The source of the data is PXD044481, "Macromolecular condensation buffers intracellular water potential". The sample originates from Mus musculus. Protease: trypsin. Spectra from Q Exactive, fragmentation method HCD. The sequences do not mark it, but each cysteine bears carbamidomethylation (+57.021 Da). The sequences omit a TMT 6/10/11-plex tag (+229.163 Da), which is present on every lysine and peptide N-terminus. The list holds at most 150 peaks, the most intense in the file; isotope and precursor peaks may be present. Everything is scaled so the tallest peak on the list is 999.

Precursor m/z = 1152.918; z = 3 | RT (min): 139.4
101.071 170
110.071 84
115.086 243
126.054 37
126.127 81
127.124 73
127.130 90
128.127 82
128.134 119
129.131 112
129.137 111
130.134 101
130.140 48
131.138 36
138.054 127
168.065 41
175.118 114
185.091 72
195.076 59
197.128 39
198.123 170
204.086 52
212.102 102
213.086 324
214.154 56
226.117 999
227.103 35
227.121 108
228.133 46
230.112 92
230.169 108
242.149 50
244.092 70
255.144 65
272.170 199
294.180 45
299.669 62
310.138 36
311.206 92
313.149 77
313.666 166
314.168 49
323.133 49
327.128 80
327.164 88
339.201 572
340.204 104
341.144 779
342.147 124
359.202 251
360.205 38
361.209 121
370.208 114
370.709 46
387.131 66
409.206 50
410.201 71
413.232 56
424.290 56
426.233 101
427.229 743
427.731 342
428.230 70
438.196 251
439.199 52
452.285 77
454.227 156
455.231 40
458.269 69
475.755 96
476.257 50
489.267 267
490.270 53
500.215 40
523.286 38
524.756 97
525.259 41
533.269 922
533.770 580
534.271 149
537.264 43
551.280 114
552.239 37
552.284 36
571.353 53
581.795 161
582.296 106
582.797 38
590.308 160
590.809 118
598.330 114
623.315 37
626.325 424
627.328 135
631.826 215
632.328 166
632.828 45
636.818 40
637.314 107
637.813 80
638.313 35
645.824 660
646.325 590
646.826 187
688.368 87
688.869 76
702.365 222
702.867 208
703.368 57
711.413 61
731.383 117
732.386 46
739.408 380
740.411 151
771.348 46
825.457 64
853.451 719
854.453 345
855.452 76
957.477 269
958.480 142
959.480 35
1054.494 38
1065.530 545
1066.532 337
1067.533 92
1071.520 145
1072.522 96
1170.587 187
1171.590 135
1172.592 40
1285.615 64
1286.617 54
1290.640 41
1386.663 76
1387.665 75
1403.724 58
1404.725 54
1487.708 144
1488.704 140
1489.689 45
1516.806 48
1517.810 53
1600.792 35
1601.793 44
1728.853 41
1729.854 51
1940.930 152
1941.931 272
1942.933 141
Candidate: MQHLNPDPQLIPDQITTDVNPECLVSPR
Estimated confidence: 99%
Modifications: only the fixed ones
Molecular formula: C146[13C]4H243N40[15N]O48S2
Calculated monoisotopic mass: 3455.7380 Da
Intensity explained: 88%
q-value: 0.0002
Protein match: Fermitin family homolog 2 (Fermt2, Q8CIB5)
Protein positions: 498-525
Measured neutral mass: 3455.732 Da
Order taken from the database: P12-D13, P21-E22
Fragment ions: y1 at 175.118 | y2 at 272.170 | y3 at 359.202 | y4 at 458.269 | y5 at 571.353 | y6 at 731.383 | y8 at 957.477 | y9 at 1071.520 | y10 at 1170.587 | y11 at 1285.615 | y12 at 1386.663 | y13 at 1487.708 | y14 at 1600.792 | y15 at 1728.853 | y17 at 1940.930 | b1 at 361.209 | b2 at 489.267 | b3 at 626.325 | b3++ at 313.666 | b4 at 739.408 | b4++ at 370.208 | b5 at 853.451 | b5++ at 427.229 | b6++ at 475.755 | b7 at 1065.530 | b7++ at 533.269 | b8++ at 581.795 | b9 at 1290.640 | b9++ at 645.824 | b10 at 1403.724 | b10++ at 702.365 | b11 at 1516.806 | y2-NH3 at 255.144 | y9-NH3 at 1054.494 | b7-NH3++ at 524.756 | b9-H2O++ at 636.818 | b9-NH3++ at 637.314 | a3 at 598.330 | a4 at 711.413 | a5 at 825.457 | internal-SP at 185.091 | internal-PQ-CO at 198.123 | internal-NP at 212.102 | internal-PD at 213.086 | internal-QL-CO at 214.154 | internal-PQ at 226.117 | internal-PE at 227.103 | internal-LN at 228.133 | internal-QL at 242.149 | internal-DQ at 244.092 | internal-PDP at 310.138 | internal-NPD at 327.128 | internal-PQL at 339.201 | internal-DPQ at 341.144 | internal-PEC at 387.131 | internal-PDPQ at 438.196 | internal-PQLI at 452.285 | internal-DPQL at 454.227 | internal-PECL at 500.215 | internal-PDPQL at 551.280 | immonium Q at 101.071 | immonium H at 110.071 | intact tag at 230.169 | reporter at 126.127 | reporter at 127.124 | reporter at 127.130 | reporter at 128.127 | reporter at 128.134 | reporter at 129.131 | reporter at 129.137 | reporter at 130.134 | reporter at 130.140 | reporter at 131.138 | internal-PQ iso1 at 227.121 | b3++ iso1 at 314.168 | internal-PQL iso1 at 340.204 | internal-DPQ iso1 at 342.147 | y3 iso1 at 360.205 | b4++ iso1 at 370.709 | b5++ iso1 at 427.731 | b5++ iso2 at 428.230 | internal-PDPQ iso1 at 439.199 | internal-DPQL iso1 at 455.231 | b6++ iso1 at 476.257 | b2 iso1 at 490.270 | b7-NH3++ iso1 at 525.259 | b7++ iso1 at 533.770 | b7++ iso2 at 534.271 | internal-PDPQL iso1 at 552.284 | b8++ iso1 at 582.296 | b8++ iso2 at 582.797 | b3 iso1 at 627.328 | b9-NH3++ iso1 at 637.813 | b9-NH3++ iso2 at 638.313 | b9++ iso1 at 646.325 | b9++ iso2 at 646.826 | b10++ iso1 at 702.867 | b10++ iso2 at 703.368 | y6 iso1 at 732.386 | b4 iso1 at 740.411 | b5 iso1 at 854.453 | b5 iso2 at 855.452 | y8 iso1 at 958.480 | y8 iso2 at 959.480 | b7 iso1 at 1066.532 | b7 iso2 at 1067.533 | y9 iso1 at 1072.522 | y10 iso1 at 1171.590 | y10 iso2 at 1172.592 | y11 iso1 at 1286.617 | y12 iso1 at 1387.665 | b10 iso1 at 1404.725 | y13 iso1 at 1488.704 | b11 iso1 at 1517.810 | y14 iso1 at 1601.793 | y15 iso1 at 1729.854 | y17 iso1 at 1941.931 | y17 iso2 at 1942.933